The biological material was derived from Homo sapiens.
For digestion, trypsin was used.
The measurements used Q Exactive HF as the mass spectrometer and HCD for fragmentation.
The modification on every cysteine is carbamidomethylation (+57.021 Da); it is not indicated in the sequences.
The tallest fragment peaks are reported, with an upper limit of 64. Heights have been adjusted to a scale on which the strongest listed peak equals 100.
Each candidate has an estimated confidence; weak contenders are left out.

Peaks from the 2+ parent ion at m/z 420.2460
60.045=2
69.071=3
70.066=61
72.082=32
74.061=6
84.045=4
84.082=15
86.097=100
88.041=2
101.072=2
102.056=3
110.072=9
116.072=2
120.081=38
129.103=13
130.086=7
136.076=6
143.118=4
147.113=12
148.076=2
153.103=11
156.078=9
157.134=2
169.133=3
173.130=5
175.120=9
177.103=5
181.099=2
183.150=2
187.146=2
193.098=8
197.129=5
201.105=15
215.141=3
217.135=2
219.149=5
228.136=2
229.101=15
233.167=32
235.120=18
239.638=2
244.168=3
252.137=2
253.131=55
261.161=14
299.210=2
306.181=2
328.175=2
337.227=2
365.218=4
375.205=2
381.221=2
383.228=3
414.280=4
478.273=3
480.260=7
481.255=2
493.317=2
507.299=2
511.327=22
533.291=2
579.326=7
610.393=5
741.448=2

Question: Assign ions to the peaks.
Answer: 175.120 y1+ +R | 480.260 y4+ +GFT | 579.326 y5+ +V | 261.161 b2+ +FI | 233.167 a2+ | 72.082 Imm-V | 74.061 Imm-T | 86.097 Imm-L/I | 120.081 Imm-F

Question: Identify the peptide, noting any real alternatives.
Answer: FIVGFTR, 85%

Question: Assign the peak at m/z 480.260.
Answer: What appears at m/z 480.260 is y4+, namely the last 4 residues (GFTR), charge 1+.

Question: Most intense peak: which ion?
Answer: You are looking at Imm-L/I at m/z 86.097, which corresponds to the immonium ion of leucine or isoleucine.